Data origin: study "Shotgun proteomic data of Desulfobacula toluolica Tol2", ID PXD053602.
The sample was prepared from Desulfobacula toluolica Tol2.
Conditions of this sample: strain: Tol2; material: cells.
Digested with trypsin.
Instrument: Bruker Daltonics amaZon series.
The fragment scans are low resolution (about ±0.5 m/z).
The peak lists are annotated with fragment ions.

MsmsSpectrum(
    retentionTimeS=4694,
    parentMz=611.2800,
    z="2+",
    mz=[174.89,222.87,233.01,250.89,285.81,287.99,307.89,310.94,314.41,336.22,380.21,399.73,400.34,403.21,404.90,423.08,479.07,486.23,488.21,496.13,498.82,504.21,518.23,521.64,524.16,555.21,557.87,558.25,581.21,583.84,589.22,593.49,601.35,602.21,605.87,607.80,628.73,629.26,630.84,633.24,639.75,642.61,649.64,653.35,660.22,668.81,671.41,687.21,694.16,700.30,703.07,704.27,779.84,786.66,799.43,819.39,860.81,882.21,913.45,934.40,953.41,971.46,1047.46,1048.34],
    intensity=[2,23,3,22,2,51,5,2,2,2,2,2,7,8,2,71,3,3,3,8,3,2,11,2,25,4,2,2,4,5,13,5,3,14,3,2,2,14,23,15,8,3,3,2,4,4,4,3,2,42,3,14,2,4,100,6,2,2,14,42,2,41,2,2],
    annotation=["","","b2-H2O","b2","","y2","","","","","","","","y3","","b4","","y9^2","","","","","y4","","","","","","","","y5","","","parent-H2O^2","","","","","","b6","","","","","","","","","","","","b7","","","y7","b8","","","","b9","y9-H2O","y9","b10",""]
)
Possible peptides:
* SYGDPIADDLR (high, 99%)
Modified residues: none
Molecular formula: C52H80N14O20
Precursor mass error: -17.9 ppm
Intensity explained: 61%
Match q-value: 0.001
Measured neutral mass: 1220.545 Da